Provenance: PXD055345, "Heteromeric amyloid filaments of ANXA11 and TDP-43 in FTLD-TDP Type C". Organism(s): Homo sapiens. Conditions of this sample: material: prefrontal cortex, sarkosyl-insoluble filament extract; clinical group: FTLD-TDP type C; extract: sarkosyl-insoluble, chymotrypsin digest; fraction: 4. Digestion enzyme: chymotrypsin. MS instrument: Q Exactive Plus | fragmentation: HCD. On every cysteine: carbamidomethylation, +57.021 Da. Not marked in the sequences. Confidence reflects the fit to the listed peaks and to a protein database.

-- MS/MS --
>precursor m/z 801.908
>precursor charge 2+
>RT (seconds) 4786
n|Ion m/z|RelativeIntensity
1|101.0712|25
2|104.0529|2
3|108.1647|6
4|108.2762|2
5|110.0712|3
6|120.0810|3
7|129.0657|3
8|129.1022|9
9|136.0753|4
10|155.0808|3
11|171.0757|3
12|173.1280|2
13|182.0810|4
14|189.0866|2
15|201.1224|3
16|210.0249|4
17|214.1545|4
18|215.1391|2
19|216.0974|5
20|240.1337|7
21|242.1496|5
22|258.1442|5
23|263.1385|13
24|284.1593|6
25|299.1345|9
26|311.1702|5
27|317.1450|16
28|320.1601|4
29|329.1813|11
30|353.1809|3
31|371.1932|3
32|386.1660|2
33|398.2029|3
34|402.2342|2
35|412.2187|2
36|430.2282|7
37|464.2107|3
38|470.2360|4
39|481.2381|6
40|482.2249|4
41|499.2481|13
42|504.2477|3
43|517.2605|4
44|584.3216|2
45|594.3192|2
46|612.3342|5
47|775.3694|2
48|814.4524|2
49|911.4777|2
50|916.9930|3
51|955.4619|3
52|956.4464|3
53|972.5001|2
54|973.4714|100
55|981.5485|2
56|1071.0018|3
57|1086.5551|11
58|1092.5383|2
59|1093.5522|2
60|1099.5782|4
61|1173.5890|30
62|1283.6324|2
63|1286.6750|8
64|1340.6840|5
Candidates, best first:
* TSQISIPTRDPSGPF (0.99)
Calculated monoisotopic mass: 1601.8049 Da
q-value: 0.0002
Source protein: Selenocysteine-specific elongation factor (EEFSEC, P57772)
Location: 210-224
Species: Homo sapiens
Precursor neutral mass: 1601.801 Da
Labelled peaks: y_9 at 973.4714 | y_11 at 1173.5890 | immonium Q at 101.0712 | b_3 at 317.1450 | y_2 at 263.1385 | b_5-H2O at 499.2481 | int(SQI) at 329.1813 | y_10 at 1086.5551 | b_3-H2O at 299.1345 | y_12 at 1286.6750 | b_4 at 430.2282 | int(SQI-H2O) at 311.1702 | int(SQ) at 216.0974 | b_6-H2O at 612.3342 | b_13 at 1340.6840 | int(QI) at 242.1496 | int(PTRD) at 470.2360 | b_5 at 517.2605 | int(QI-CO) at 214.1545 | b_10 at 1099.5782 | y_3 at 320.1601 | int(GP) at 155.0808 | int(IS) at 201.1224 | b_2-H2O at 171.0757 | immonium F at 120.0810 | y_9-NH3 at 956.4464 | y_9-H2O at 955.4619 | y_5 at 504.2477 | b_2 at 189.0866 | int(IS-CO) at 173.1280 | a_4 at 402.2342 | b_4-H2O at 412.2187 | y_7 at 775.3694